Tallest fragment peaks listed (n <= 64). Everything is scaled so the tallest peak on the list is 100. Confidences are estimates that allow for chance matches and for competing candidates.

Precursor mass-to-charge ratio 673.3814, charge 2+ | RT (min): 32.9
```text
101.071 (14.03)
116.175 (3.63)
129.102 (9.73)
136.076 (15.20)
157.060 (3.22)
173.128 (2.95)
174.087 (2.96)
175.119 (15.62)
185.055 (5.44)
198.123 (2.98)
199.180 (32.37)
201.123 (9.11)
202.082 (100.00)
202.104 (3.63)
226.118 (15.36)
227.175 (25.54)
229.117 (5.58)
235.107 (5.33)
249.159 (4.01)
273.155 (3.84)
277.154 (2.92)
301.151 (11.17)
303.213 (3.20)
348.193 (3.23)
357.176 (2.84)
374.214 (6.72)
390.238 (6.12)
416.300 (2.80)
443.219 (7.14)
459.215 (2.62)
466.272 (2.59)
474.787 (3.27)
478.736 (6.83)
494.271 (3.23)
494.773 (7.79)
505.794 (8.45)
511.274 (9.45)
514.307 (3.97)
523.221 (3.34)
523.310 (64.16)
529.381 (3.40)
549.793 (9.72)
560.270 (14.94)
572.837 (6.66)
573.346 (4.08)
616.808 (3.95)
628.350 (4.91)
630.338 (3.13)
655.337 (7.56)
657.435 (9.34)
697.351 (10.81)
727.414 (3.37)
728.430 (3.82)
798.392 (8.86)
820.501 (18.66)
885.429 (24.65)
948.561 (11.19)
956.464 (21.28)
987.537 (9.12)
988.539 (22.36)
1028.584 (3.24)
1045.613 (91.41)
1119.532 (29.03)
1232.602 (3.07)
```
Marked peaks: {"175.119": "y1", "303.213": "y2", "416.300": "y3", "529.381": "y4", "657.435": "y5", "820.501": "y6", "948.561": "y7", "474.787": "y7++", "1045.613": "y8", "523.310": "y8++", "572.837": "y9++", "202.082": "b2", "301.151": "b3", "466.272": "y7-NH3++", "1028.584": "y8-NH3", "185.055": "b2-NH3", "174.087": "a2", "273.155": "a3", "198.123": "internal PQ-CO", "226.118": "internal PQ", "101.071": "immonium Q", "136.076": "immonium Y"}
Candidate peptides:
  SNVPQYQLLKR, confident
Modifications: none; Mass error: -2.3 ppm; Backbone bonds with an ion: 9 of 10; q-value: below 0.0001; Observed mass: 1344.748 Da
Likely interfering peptide: ILYASTWHAQR, charge 2, m/z 673.35; its peaks: b2 227.175, y3 374.214, b3 390.238, y4 511.274, y5 697.351, y7 885.429, y8 956.464, y9 1119.532

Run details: Sample from Maribacter sp. MAR_2009_72. Recorded for this sample: strain: MAR_2009_72 (DSM 29384); material: cells; medium: HaHa_100V with 0.3 g/L casamino acids; treatment: galactose; dose: 2 g/L; time: harvest at OD600 0.25. Protein cleavage by trypsin. The instrument was Q Exactive HF, and the fragmentation method was HCD.